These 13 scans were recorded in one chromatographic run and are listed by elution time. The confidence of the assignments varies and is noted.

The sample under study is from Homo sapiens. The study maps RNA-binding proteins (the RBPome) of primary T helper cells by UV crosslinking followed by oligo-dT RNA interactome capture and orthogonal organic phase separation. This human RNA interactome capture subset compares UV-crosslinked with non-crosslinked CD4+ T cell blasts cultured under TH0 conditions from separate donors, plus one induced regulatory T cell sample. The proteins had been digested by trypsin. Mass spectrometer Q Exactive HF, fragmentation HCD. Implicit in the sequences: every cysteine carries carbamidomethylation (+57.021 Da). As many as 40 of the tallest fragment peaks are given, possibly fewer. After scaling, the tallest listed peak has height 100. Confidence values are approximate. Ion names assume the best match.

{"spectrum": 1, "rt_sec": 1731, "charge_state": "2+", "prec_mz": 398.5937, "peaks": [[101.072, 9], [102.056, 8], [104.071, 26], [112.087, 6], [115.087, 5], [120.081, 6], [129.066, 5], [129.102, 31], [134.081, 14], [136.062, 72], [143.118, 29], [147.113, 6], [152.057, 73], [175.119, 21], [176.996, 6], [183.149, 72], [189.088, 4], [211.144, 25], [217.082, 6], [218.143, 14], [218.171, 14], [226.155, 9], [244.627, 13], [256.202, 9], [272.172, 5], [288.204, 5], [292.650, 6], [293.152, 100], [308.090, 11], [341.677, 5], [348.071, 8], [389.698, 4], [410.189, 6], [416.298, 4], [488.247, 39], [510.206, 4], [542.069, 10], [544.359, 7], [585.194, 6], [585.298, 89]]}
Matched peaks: no ion series assigned
Best hit: no peptide assigned
Neutral mass: 795.173 Da

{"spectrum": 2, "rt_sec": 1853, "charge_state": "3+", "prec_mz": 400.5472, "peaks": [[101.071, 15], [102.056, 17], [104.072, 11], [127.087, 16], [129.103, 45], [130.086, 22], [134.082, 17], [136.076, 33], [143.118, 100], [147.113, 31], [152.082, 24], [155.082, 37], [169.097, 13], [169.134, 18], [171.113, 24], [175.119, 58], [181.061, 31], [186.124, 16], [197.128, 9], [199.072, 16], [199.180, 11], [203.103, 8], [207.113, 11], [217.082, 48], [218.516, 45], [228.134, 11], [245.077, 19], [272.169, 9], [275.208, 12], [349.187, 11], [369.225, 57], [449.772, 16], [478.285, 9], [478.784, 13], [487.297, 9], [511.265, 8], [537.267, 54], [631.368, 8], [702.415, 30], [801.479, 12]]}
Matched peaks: 147.113 is y1 +K | 275.208 is y2 +K | 702.415 is y6 | 801.479 is y7 +V | 449.772 is y8²⁺ +P | 478.285 is y9²⁺ +G | 245.077 is b2 +DE | 129.103 is y1-H2O | 130.086 is y1-NH3 | 217.082 is a2 | 101.071 is Imm-Q | 102.056 is Imm-E
Best hit: DEGPVAEQVKK
Estimated probability: 99%
Other candidates: none
Mods: none | Calculated mass: 1198.6194 Da | Explained intensity: 29% | Taxon: Homo sapiens | Neutral mass: 1198.620 Da

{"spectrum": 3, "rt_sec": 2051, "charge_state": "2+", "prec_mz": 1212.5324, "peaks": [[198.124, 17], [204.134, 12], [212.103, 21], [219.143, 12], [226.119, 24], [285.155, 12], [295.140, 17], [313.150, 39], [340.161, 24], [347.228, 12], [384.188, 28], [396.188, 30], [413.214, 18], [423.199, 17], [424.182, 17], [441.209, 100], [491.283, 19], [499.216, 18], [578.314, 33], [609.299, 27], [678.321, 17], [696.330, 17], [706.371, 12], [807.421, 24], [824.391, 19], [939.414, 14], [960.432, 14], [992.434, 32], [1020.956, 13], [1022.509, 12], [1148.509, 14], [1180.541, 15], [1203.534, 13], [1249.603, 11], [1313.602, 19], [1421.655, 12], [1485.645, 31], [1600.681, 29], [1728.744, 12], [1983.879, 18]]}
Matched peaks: no ion series assigned
Best hit: unknown
Neutral mass: 2423.050 Da

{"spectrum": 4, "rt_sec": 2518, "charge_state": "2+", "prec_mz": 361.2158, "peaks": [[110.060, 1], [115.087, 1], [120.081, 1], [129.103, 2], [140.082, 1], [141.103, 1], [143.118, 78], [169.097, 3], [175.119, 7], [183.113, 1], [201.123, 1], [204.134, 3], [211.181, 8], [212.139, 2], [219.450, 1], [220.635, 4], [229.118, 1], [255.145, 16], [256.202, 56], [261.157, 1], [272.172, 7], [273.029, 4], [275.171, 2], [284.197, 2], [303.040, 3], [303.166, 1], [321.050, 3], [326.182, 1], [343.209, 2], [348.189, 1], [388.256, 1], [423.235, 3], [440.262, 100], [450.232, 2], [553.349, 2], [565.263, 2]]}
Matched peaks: no ion series assigned
Best hit: unidentified
Neutral mass: 720.417 Da

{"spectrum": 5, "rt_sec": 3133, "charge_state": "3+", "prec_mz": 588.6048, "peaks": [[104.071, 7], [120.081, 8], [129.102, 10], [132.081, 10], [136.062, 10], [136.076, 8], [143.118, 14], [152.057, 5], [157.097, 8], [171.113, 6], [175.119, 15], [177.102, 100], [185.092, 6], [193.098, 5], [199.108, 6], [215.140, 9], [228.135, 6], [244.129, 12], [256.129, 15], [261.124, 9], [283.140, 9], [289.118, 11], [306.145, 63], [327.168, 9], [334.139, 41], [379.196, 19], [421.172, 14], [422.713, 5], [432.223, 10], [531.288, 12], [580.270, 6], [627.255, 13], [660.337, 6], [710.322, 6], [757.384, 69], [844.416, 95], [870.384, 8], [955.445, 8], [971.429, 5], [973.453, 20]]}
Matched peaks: 175.119 is y1 +R | 627.255 is y4 +CYE | 870.384 is y7 +GSV | 971.429 is y8 +T | 185.092 is b2 +SP | 256.129 is b3 +A | 327.168 is b4 +A | 710.322 is y13-H2O²⁺ | 157.097 is a2 | 228.135 is a3 | 136.076 is Imm-Y
Best hit: SPAAPGQSPTGSVCYER
Estimated probability: 90%
Other candidates: none
Mods: only the fixed ones | Calculated mass: 1762.7944 Da | Explained intensity: 14% | Taxon: Homo sapiens | Neutral mass: 1762.793 Da

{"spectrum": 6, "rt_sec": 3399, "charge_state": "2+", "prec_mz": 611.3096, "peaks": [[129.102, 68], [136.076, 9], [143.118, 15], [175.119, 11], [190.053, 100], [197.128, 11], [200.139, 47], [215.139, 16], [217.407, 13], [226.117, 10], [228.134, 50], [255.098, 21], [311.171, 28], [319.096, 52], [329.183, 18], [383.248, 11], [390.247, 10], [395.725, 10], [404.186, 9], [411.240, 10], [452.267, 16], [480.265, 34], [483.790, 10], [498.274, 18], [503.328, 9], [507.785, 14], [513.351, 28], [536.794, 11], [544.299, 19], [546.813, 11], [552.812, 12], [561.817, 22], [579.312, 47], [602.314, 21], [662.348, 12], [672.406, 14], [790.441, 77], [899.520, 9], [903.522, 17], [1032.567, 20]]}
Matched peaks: 390.247 is y3 +SRK | 503.328 is y4 +I | 790.441 is y7 +GTE | 395.725 is y7²⁺ | 903.522 is y8 +I | 452.267 is y8²⁺ | 1032.567 is y9 +E | 190.053 is b1 +(ac)-M(ox) | 319.096 is b2 +E | 129.102 is y1-H2O | 507.785 is y9-H2O²⁺ | 255.098 is b2-CH4SO | 404.186 is a3 | 579.312 is parent-CH4SO²⁺
Best hit: (ac)-M(ox)EIGTEISRK
Estimated probability: 99%
Other candidates: none
Mods: acetylation on the N-terminus and oxidation on M1 | Calculated mass: 1220.6071 Da | Explained intensity: 50% | Taxon: Homo sapiens | Neutral mass: 1220.605 Da

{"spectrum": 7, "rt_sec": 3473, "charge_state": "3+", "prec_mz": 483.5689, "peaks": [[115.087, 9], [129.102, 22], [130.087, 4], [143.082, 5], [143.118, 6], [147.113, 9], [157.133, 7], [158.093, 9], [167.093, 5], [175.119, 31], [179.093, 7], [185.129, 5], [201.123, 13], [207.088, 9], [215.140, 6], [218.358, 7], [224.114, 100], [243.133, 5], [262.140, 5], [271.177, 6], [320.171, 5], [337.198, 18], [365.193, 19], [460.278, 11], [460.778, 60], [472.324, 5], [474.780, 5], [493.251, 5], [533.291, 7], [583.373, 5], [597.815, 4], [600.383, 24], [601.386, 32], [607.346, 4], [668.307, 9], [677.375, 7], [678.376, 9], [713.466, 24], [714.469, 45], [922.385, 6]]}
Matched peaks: 147.113 is y1 +K | 262.140 is y2 +D | 922.385 is y8 | 668.307 is y12²⁺ | 129.102 is y1-H2O | 130.087 is y1-NH3 | 320.171 is b6-NH3²⁺ | 143.118 is a2
Best hit: LGDLKEEGDVMDK
Estimated probability: 90%
Other candidates: none
Mods: none | Calculated mass: 1447.6865 Da | Explained intensity: 12% | Taxon: Homo sapiens | Neutral mass: 1447.685 Da

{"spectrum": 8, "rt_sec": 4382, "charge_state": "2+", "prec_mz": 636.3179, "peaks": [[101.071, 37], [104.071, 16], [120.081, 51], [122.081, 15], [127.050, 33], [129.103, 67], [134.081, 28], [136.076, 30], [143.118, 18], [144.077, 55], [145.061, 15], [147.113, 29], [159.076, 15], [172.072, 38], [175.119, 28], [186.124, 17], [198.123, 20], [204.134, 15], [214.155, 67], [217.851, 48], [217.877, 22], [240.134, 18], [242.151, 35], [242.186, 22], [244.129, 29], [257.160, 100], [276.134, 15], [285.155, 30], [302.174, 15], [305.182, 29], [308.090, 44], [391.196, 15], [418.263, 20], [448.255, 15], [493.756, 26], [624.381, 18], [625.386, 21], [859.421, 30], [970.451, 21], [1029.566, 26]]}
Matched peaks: no ion series assigned
Best hit: unknown
Neutral mass: 1270.621 Da

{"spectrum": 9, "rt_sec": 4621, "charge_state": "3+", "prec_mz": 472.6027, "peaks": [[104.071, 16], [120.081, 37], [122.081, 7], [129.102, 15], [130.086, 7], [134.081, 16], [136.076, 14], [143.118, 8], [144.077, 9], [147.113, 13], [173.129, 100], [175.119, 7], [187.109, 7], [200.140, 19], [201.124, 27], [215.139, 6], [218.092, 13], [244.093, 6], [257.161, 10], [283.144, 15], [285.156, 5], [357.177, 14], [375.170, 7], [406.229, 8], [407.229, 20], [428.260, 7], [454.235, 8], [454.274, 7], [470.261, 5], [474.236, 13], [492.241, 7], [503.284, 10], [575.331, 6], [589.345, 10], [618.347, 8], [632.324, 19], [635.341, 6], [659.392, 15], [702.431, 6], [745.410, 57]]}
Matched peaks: 147.113 is y1 +K | 173.129 is y3²⁺ +VV | 375.170 is b3 +VM(ox)Q | 474.236 is b4 +V | 129.102 is y1-H2O | 130.086 is y1-NH3
Best hit: VM(ox)QVLNADAIVVK
Estimated probability: 90%
Other candidates: none
Mods: oxidation on M2 | Calculated mass: 1414.7854 Da | Explained intensity: 26% | Taxon: Homo sapiens | Neutral mass: 1414.786 Da

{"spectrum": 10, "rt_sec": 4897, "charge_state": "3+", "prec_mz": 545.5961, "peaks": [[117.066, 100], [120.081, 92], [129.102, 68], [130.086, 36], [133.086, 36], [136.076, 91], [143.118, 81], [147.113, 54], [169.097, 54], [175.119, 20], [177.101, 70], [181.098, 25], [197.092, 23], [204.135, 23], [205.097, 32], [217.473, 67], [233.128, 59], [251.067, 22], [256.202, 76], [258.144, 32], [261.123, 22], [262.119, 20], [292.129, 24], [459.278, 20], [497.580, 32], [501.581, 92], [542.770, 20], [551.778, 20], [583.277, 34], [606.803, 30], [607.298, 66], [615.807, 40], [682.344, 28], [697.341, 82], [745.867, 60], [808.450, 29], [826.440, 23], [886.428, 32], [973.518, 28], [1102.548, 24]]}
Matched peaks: 147.113 is y1 +K | 1102.548 is y9 | 551.778 is y9²⁺ | 615.807 is y11²⁺ +GA | 129.102 is y1-H2O | 130.086 is y1-NH3 | 258.144 is y2-H2O | 542.770 is y9-H2O²⁺ | 606.803 is y11-H2O²⁺ | 607.298 is y11-NH3²⁺ | 120.081 is Imm-F
Best hit: FQEGAEMLLNPEEK
Estimated probability: 90%
Other candidates: none
Mods: none | Calculated mass: 1633.7658 Da | Explained intensity: 27% | Taxon: Homo sapiens | Neutral mass: 1633.766 Da

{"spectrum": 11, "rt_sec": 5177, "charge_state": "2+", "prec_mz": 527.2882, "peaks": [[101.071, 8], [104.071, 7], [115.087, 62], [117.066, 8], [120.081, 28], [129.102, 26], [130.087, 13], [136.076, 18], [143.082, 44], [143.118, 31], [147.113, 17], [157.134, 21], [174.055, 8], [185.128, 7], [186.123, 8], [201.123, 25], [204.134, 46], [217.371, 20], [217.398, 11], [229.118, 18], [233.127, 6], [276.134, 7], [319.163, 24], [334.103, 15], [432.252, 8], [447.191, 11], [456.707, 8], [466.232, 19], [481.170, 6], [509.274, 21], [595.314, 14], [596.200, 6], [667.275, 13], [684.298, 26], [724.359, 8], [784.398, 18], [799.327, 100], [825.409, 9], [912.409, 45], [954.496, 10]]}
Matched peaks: 147.113 is y1 +K | 509.274 is y4 +SFQ | 319.163 is y5²⁺ +Q | 784.398 is y6 +F | 954.496 is y8 +GI | 130.087 is y1-NH3 | 129.102 is a2 | 101.071 is Imm-Q | 120.081 is Imm-F
Best hit: VGIFQSFQK
Estimated probability: 85%
Other candidates: none
Mods: none | Calculated mass: 1052.5655 Da | Explained intensity: 21% | Taxon: Homo sapiens | Neutral mass: 1052.562 Da

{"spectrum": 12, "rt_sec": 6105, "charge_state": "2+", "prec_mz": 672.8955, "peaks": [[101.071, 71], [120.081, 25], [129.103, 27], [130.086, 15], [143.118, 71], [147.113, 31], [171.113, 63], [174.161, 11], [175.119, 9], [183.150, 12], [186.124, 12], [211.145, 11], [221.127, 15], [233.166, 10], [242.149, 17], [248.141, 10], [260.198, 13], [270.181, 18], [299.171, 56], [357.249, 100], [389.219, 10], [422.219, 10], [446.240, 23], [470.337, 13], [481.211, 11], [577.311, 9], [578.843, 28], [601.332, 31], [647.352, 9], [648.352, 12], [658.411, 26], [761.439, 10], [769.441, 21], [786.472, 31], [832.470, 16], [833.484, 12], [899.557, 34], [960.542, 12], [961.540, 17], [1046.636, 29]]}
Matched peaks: 147.113 is y1 +K | 260.198 is y2 +L | 357.249 is y3 +P | 470.337 is y4 +L | 658.411 is y6 +ST | 786.472 is y7 +Q | 899.557 is y8 +I | 171.113 is b2 +GL | 299.171 is b3 +Q | 446.240 is b4 +F | 129.103 is y1-H2O | 130.086 is y1-NH3 | 769.441 is y7-NH3 | 578.843 is y10-H2O²⁺ | 143.118 is a2 | 183.150 is internal LP-CO | 211.145 is internal LP | 242.149 is internal LQ | 389.219 is internal LQF | 101.071 is Imm-Q | 120.081 is Imm-F
Best hit: GLQFIQSTLPLK
Estimated probability: 99%
Other candidates: none
Mods: none | Calculated mass: 1343.7813 Da | Explained intensity: 73% | Taxon: Homo sapiens | Neutral mass: 1343.776 Da

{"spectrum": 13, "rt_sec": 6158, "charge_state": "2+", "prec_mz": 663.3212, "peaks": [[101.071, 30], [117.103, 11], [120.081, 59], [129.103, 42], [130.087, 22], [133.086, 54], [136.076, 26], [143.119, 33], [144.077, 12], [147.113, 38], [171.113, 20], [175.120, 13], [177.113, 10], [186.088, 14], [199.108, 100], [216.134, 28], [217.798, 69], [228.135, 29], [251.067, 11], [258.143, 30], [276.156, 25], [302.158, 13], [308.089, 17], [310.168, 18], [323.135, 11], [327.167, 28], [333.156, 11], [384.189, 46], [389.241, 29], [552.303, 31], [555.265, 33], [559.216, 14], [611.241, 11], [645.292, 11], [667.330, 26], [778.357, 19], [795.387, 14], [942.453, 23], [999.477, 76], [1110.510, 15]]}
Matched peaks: 147.113 is y1 +K | 276.156 is y2 +E | 389.241 is y3 +I | 552.303 is y4 +Y | 667.330 is y5 +D | 795.387 is y6 +Q | 942.453 is y7 +F | 999.477 is y8 +G | 199.108 is b2 +(ac)-GV | 327.167 is b3 +Q | 384.189 is b4 +G | 129.103 is y1-H2O | 130.087 is y1-NH3 | 258.143 is y2-H2O | 778.357 is y6-NH3 | 1110.510 is y9-NH3 | 555.265 is y9-H2O²⁺ | 171.113 is a2 | 186.088 is internal QG | 228.135 is internal VQ | 333.156 is internal QGF | 101.071 is Imm-Q | 120.081 is Imm-F | 136.076 is Imm-Y
Best hit: (ac)-GVQGFQDYIEK
Estimated probability: 99%
Other candidates: none
Mods: acetylation on the N-terminus | Calculated mass: 1324.6299 Da | Explained intensity: 70% | Taxon: Homo sapiens | Neutral mass: 1324.628 Da